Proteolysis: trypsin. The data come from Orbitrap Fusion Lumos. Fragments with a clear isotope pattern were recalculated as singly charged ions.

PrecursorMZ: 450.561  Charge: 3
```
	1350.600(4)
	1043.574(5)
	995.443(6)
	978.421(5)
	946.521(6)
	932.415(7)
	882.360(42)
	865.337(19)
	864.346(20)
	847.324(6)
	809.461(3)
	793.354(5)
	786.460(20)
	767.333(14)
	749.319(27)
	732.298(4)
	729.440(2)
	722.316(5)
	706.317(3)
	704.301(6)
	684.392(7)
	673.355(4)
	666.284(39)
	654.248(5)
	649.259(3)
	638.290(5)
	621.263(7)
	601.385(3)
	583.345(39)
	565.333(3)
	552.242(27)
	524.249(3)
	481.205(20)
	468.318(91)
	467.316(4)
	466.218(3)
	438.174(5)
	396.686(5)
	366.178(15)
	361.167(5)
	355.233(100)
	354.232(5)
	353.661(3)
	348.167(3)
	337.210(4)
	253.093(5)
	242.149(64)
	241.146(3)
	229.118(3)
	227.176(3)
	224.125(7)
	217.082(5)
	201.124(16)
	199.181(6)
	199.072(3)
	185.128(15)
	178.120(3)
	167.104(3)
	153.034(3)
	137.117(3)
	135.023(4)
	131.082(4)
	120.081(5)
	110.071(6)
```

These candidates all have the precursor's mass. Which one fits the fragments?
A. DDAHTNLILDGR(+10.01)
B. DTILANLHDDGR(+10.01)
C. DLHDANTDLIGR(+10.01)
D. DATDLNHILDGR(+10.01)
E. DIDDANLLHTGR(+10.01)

Option C. How many b and y ions does each candidate match? 5 for A, 3 for B, 15 for C, 4 for D and 3 for E.

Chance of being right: 99%
Annotation:
185.13,y1
242.15,y2
355.23,y3
178.12,y3^2
468.32,y4
583.35,y5
684.39,y6
229.12,b2
366.18,b3
481.21,b4
552.24,b5
666.28,b6
767.33,b7
882.36,b8
995.44,b9
565.33,y5-H2O
348.17,b3-H2O
649.26,b6-NH3
749.32,b7-H2O
864.35,b8-H2O
865.34,b8-NH3
978.42,b9-NH3
201.12,a2
524.25,a5
638.29,a6
199.07,internal TD-H2O
199.18,internal LI-CO
217.08,internal TD
227.18,internal LI
253.09,internal HD
438.17,internal HDAN
110.07,H immonium